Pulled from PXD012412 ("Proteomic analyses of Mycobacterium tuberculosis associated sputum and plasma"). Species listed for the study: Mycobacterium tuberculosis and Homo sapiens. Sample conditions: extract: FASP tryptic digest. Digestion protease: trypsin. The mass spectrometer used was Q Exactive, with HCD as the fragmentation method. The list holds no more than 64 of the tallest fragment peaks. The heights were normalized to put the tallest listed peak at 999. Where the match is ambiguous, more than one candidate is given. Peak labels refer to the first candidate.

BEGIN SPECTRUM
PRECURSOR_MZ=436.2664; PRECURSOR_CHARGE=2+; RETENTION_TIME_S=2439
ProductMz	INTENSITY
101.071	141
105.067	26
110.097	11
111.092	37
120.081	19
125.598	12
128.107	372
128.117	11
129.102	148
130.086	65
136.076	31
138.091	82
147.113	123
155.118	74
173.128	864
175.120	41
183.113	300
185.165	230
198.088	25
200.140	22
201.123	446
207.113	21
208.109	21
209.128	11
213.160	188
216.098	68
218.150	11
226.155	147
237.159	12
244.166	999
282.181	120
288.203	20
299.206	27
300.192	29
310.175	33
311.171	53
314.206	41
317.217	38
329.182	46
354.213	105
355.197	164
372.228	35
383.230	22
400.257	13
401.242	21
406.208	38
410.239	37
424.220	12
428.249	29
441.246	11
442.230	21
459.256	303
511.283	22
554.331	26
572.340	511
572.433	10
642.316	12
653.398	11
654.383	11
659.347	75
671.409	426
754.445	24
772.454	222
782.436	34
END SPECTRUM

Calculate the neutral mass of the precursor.
That works out to 870.518 Da: (m/z − 1.00728) × 2.

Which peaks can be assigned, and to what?
147.113 (y1 +K) | 218.150 (y2 +A) | 572.340 (y6) | 671.409 (y7 +V) | 201.123 (b2 +TV) | 300.192 (b3 +V) | 654.383 (b7) | 129.102 (y1-H2O) | 130.086 (y1-NH3) | 200.140 (y2-H2O) | 554.331 (y6-H2O) | 653.398 (y7-H2O) | 183.113 (b2-H2O) | 282.181 (b3-H2O) | 173.128 (a2) | 355.197 (int. APVS)

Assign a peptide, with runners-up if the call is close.
TVVAPVSAK (85%); else VTVAPVSAK (10%)
The order of two neighbouring residues is in doubt.

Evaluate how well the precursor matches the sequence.
Taking 436.2660 as the calculated m/z, the error equals +0.9 ppm.